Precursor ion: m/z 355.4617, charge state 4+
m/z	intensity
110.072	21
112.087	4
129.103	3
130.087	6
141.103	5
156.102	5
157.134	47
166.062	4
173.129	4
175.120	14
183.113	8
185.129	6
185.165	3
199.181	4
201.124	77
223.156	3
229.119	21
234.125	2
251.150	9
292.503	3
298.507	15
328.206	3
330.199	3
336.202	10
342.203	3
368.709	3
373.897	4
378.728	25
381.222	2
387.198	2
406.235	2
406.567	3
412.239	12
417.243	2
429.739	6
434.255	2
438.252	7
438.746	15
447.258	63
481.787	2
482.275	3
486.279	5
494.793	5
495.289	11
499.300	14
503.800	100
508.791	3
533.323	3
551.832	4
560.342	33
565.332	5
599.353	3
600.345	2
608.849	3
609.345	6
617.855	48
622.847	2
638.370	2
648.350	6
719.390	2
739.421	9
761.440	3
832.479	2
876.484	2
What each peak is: 175.120 is y1+ +R; 499.300 is y4+ +PLN; 328.206 is y5++ +R; 378.728 is y6++ +T; 447.258 is y7++ +H; 298.507 is y7+++; 503.800 is y8++ +L; 336.202 is y8+++; 560.342 is y9++ +I; 373.897 is y9+++; 617.855 is y10++ +D; 412.239 is y10+++; 185.129 is b2+ +AL; 482.275 is y4-NH3+; 638.370 is y5-NH3+; 739.421 is y6-NH3+; 876.484 is y7-NH3+; 438.252 is y7-H2O++; 438.746 is y7-NH3++; 494.793 is y8-H2O++; 495.289 is y8-NH3++; 551.832 is y9-NH3++; 608.849 is y10-H2O++; 609.345 is y10-NH3++; 157.134 is a2+; 201.124 is LD-CO internal; 223.156 is LH-CO internal; 229.119 is LD internal; 251.150 is LH internal; 342.203 is LDI internal; 110.072 is immonium H; 112.087 is immonium R-NH3
Proposed peptide: ALDILHTRPLNR
Conf.: near certain, 99%
Chemical formula: C62H107N21O17 | Monoisotopic mass: 1417.8154 Da | Mass error: +1.6 ppm | Intensity explained: 85% | Bond coverage: 8 of 11 | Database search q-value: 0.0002 | From protein: L-lactate dehydrogenase (PF3D7_1325200, Q8IE66) | Taxon: Plasmodium falciparum | Measured neutral mass: 1417.818 Da

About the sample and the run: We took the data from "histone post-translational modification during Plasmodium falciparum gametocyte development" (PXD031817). This one is from Plasmodium falciparum 3D7. Digest: trypsin. Spectrometer: Q Exactive Plus.